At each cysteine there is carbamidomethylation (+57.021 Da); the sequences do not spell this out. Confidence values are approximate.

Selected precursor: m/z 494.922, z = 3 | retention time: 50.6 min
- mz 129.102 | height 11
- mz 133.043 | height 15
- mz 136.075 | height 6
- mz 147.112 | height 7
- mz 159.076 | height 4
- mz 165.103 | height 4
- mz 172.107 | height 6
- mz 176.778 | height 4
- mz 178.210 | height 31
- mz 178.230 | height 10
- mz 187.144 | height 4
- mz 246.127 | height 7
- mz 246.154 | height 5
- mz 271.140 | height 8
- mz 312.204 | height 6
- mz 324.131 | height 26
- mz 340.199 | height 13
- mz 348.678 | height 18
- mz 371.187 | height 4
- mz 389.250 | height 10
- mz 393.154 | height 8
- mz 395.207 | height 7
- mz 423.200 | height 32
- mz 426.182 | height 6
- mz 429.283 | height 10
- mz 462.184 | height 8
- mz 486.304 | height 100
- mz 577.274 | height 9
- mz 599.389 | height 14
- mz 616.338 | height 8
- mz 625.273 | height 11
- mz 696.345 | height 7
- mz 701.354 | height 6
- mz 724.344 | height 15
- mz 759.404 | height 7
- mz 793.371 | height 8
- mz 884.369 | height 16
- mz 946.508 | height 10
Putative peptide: GEHVPGFCLPK[+114.0429]K
Estimated confidence: 98%
Lower-ranked matches: none close
Calculated monoisotopic mass: 1481.7449 Da | Bond coverage: 8 of 11 | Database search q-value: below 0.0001 | Neutral mass: 1481.744 Da | Stretches of unproven order: G1-H3, P5-G6
What each peak is:
- mz 129.102 | height 11 | ann y1-H2O
- mz 133.043 | height 15 | ann imm C(cam)
- mz 136.075 | height 6 | ann unknown
- mz 147.112 | height 7 | ann y1
- mz 159.076 | height 4 | ann a2
- mz 165.103 | height 4 | ann unknown
- mz 172.107 | height 6 | ann unknown
- mz 176.778 | height 4 | ann unknown
- mz 178.210 | height 31 | ann unknown
- mz 178.230 | height 10 | ann unknown
- mz 187.144 | height 4 | ann unknown
- mz 246.127 | height 7 | ann unknown
- mz 246.154 | height 5 | ann unknown
- mz 271.140 | height 8 | ann unknown
- mz 312.204 | height 6 | ann int PK[+114.0429]-CO
- mz 324.131 | height 26 | ann b3
- mz 340.199 | height 13 | ann int PK[+114.0429]
- mz 348.678 | height 18 | ann unknown
- mz 371.187 | height 4 | ann unknown
- mz 389.250 | height 10 | ann y2
- mz 393.154 | height 8 | ann unknown
- mz 395.207 | height 7 | ann a4
- mz 423.200 | height 32 | ann b4
- mz 426.182 | height 6 | ann unknown
- mz 429.283 | height 10 | ann unknown
- mz 462.184 | height 8 | ann int PGFC
- mz 486.304 | height 100 | ann y3
- mz 577.274 | height 9 | ann b6
- mz 599.389 | height 14 | ann y4
- mz 616.338 | height 8 | ann unknown
- mz 625.273 | height 11 | ann unknown
- mz 696.345 | height 7 | ann a7
- mz 701.354 | height 6 | ann unknown
- mz 724.344 | height 15 | ann b7
- mz 759.404 | height 7 | ann unknown
- mz 793.371 | height 8 | ann unknown
- mz 884.369 | height 16 | ann b8
- mz 946.508 | height 10 | ann unknown

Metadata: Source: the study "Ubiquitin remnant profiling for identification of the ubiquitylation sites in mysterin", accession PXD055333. The sample was taken from Homo sapiens. Experimental condition: strain: HEK293T; material: cells; genotype: mysterin RING finger mutant (H4014N) overexpression; extract: K-ε-GG ubiquitin remnant peptide enrichment. Protein digestion was performed with trypsin. Spectra were recorded on Orbitrap Fusion Lumos using HCD fragmentation.